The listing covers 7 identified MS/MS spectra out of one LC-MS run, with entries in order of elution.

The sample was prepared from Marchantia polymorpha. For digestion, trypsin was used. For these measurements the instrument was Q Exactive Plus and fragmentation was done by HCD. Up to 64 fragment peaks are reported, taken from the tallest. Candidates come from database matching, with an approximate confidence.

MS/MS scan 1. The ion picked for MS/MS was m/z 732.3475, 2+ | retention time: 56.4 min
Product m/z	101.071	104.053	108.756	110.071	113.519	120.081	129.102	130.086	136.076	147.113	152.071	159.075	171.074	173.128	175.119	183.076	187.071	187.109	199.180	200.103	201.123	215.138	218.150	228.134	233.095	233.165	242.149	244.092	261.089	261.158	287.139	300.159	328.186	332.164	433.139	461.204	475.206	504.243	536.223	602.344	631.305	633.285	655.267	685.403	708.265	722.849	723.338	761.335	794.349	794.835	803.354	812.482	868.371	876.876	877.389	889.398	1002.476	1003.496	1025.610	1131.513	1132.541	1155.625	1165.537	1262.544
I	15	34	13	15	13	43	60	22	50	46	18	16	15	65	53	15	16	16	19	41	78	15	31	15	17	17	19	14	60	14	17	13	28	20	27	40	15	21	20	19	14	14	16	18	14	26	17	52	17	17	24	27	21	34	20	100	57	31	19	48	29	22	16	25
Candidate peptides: {"SLMEIQQEEAER picked at isotope +1": "99%"}
Modified residues: none; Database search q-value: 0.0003
Marked peaks: 101.07 is Imm-Q; 104.05 is Imm-M; 173.13 is a2; 175.12 is y1; 201.12 is b2; 287.14 is y2-NH3; 332.16 is b3; 461.20 is b4; 504.24 is y4; 633.29 is y5; 722.85 is parent-H2O^2+; 723.34 is parent-NH3^2+; 761.34 is y6; 889.40 is y7; 1002.48 is y8; 1131.51 is y9; 1262.54 is y10

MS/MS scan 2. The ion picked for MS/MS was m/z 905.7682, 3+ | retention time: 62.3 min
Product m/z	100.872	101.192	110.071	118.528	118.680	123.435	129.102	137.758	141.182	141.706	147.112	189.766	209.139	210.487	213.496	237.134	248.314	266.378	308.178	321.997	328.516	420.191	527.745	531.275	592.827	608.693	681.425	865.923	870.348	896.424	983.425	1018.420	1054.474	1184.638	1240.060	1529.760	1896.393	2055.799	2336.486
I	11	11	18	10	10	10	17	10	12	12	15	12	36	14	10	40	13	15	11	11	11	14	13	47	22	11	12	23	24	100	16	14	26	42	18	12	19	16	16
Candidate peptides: {"HVSESENSLAMEDTPTEVKVPEASK picked at isotope +1": "90%"}
Modified residues: none; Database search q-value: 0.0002
Marked peaks: 110.07 is Imm-H; 129.10 is y1-H2O; 147.11 is y1; 209.14 is a2; 237.13 is b2; 527.75 is b10^2+; 531.28 is y5; 592.83 is y11^2+; 870.35 is b8; 983.43 is b9; 1054.47 is b10; 1184.64 is y11; 1529.76 is y14

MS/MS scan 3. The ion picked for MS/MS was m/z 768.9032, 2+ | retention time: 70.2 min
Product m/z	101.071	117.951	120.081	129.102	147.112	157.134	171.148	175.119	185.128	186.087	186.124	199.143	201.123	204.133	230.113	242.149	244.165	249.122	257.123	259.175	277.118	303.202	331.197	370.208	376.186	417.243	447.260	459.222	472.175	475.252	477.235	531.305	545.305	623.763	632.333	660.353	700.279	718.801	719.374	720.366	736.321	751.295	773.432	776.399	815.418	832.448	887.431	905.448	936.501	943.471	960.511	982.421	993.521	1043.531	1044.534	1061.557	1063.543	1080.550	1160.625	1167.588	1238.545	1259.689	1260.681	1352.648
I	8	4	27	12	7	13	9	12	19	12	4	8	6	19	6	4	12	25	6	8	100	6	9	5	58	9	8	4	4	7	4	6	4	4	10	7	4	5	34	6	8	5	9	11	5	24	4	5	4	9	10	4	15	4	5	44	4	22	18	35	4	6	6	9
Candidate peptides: {"FEVVTQLSSQNVGK picked at isotope +1": "90%"}
Modified residues: none; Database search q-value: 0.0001
Marked peaks: 101.07 is Imm-Q; 120.08 is Imm-F; 129.10 is y1-H2O; 147.11 is y1; 171.15 is internal VV-CO; 186.12 is y2-H2O; 199.14 is internal VV; 201.12 is internal VT; 204.13 is y2; 230.11 is internal TQ; 242.15 is internal QL; 249.12 is a2; 277.12 is b2; 303.20 is y3; 376.19 is b3; 417.24 is y4; 447.26 is a4; 475.25 is b4; 545.31 is y5; 632.33 is y6; 719.37 is y7; 815.42 is y8-NH3; 832.45 is y8; 943.47 is y9-NH3; 960.51 is y9; 1043.53 is y10-H2O; 1044.53 is y10-NH3; 1061.56 is y10; 1160.63 is y11; 1259.69 is y12; 1260.68 is y12 iso1

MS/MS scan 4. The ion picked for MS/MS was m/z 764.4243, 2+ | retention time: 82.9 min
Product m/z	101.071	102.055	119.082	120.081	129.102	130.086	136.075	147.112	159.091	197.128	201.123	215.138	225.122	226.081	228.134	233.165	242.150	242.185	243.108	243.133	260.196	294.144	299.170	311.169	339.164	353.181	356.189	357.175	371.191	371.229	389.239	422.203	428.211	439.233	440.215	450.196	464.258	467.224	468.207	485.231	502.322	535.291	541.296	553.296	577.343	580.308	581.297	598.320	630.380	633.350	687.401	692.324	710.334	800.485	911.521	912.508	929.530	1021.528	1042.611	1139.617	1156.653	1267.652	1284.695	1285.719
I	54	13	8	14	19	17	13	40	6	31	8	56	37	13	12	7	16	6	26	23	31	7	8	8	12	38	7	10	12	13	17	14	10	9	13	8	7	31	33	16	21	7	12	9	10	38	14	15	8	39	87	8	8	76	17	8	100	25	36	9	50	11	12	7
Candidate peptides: {"ELQNLELGQLEIK picked at isotope +1": "99%"}
Modified residues: none; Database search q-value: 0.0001
Marked peaks: 101.07 is Imm-Q; 102.06 is a1; 129.10 is y1-H2O; 130.09 is y1-NH3; 147.11 is y1; 215.14 is a2; 225.12 is b2-H2O; 228.13 is internal NL; 242.15 is internal LQ; 242.19 is y2-H2O; 243.11 is internal QN; 243.13 is b2; 260.20 is y2; 299.17 is internal LGQ; 339.16 is internal NLE-H2O; 353.18 is b3-H2O; 356.19 is internal LQN; 357.18 is internal NLE; 371.19 is b3; 371.23 is y3-H2O; 389.24 is y3; 428.21 is internal ELGQ; 467.22 is b4-H2O; 468.21 is b4-NH3; 485.23 is b4; 502.32 is y4; 580.31 is b5-H2O; 598.32 is b5; 630.38 is y5; 687.40 is y6; 710.33 is b6-NH3; 800.49 is y7; 911.52 is y8-H2O; 912.51 is y8-NH3; 929.53 is y8; 1042.61 is y9; 1139.62 is y10-NH3; 1156.65 is y10; 1267.65 is b11

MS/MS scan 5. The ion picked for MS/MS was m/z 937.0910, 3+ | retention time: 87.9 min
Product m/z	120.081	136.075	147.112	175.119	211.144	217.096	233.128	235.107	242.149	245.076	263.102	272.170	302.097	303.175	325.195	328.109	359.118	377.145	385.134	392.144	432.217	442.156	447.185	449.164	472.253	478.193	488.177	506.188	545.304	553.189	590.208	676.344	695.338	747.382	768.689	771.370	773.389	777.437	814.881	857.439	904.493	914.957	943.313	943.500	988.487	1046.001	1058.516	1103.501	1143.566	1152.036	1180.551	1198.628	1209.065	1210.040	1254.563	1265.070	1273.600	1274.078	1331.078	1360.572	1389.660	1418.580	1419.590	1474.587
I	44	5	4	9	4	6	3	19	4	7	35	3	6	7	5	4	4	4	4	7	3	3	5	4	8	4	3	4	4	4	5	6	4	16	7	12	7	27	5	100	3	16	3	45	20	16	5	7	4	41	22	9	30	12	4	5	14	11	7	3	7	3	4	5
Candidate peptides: {"FDEGGPDDFDPARPYADPVAMLEQR picked at isotope +1": "99%"}
Modified residues: none; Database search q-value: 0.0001
Marked peaks: 120.08 is Imm-F; 136.08 is Imm-Y; 175.12 is y1; 235.11 is a2; 245.08 is internal DE; 263.10 is b2; 302.10 is internal DEG; 303.18 is y2; 325.20 is internal PAR; 359.12 is internal DEGG; 385.13 is internal GPDD; 392.14 is b3; 432.22 is y3; 447.19 is internal PYAD; 449.16 is b4; 472.25 is y8^2+; 478.19 is a5; 488.18 is b5-H2O; 506.19 is b5; 545.30 is y4; 590.21 is internal PDDFD; 676.34 is y5; 695.34 is y12^2+; 747.38 is y6; 773.39 is y13^2+; 857.44 is y15^2+; 914.96 is y16^2+; 943.50 is y8; 988.49 is y17^2+; 1046.00 is y18^2+; 1058.52 is y9; 1103.50 is y19^2+; 1152.04 is y20^2+; 1180.55 is y21^2+; 1209.07 is y22^2+; 1265.07 is y23-NH3^2+; 1273.60 is y23^2+; 1331.08 is y24^2+; 1389.66 is y12; 1419.59 is b13

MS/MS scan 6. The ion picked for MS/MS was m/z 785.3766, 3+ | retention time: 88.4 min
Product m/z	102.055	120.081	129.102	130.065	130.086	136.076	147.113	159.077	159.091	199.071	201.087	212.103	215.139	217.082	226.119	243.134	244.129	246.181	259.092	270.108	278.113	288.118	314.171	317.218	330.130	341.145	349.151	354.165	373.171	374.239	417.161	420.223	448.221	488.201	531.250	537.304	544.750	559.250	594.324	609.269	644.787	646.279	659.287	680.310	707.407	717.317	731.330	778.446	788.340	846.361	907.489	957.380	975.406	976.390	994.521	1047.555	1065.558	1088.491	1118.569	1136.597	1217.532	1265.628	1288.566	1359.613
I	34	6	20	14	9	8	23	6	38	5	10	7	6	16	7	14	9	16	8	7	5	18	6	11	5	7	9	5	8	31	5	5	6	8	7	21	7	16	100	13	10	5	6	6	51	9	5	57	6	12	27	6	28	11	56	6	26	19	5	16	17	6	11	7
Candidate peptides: {"DKEWSAEELEAASEALGYGAVK picked at isotope +1": "99%"}
Modified residues: none; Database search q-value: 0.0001
Marked peaks: 102.06 is Imm-E; 129.10 is y1-H2O; 130.09 is y1-NH3; 136.08 is Imm-Y; 147.11 is y1; 159.08 is internal SA; 159.09 is Imm-W; 199.07 is internal SE-H2O; 201.09 is internal AE; 215.14 is internal EL-CO; 217.08 is internal SE; 226.12 is b2-H2O; 243.13 is internal EL; 244.13 is b2; 246.18 is y2; 259.09 is internal EE; 270.11 is internal SAE-H2O; 278.11 is internal GYG; 288.12 is internal SAE; 314.17 is internal LEA; 317.22 is y3; 330.13 is internal AEE; 349.15 is internal GYGA; 373.17 is b3; 374.24 is y4; 417.16 is internal SAEE; 488.20 is b8^2+; 537.30 is y5; 544.75 is b9^2+; 559.25 is b4; 594.32 is y6; 609.27 is b10^2+; 644.79 is b11^2+; 646.28 is b5; 680.31 is b12^2+; 707.41 is y7; 717.32 is b6; 778.45 is y8; 788.34 is b14^2+; 846.36 is b7; 907.49 is y9; 975.41 is b8; 994.52 is y10; 1047.56 is y11-H2O; 1065.56 is y11; 1088.49 is b9; 1136.60 is y12; 1217.53 is b10; 1265.63 is y13; 1288.57 is b11; 1359.61 is b12

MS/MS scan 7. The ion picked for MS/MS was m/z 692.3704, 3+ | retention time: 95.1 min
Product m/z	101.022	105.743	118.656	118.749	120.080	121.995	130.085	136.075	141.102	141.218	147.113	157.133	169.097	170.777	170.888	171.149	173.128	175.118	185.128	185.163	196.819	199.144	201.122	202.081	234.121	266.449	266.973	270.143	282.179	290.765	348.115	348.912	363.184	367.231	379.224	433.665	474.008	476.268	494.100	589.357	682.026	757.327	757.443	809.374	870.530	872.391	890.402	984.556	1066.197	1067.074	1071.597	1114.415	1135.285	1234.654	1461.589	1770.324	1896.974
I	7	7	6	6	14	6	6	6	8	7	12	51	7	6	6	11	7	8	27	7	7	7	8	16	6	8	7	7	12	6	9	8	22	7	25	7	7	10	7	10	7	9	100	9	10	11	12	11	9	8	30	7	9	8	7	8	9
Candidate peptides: {"ALSDSVTESISNLPALLSEK picked at isotope +1": "99%"}
Modified residues: none; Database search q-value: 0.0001
Marked peaks: 130.09 is y1-NH3; 141.10 is internal PA-CO; 147.11 is y1; 157.13 is a2; 169.10 is internal PA; 173.13 is internal LS-CO; 185.13 is b2; 201.12 is internal LS; 202.08 is internal SN; 282.18 is internal LPA; 363.18 is y3; 379.22 is y7^2+; 476.27 is y4; 589.36 is y5; 757.44 is y7; 870.53 is y8; 872.39 is b9-H2O; 890.40 is b9; 984.56 is y9; 1071.60 is y10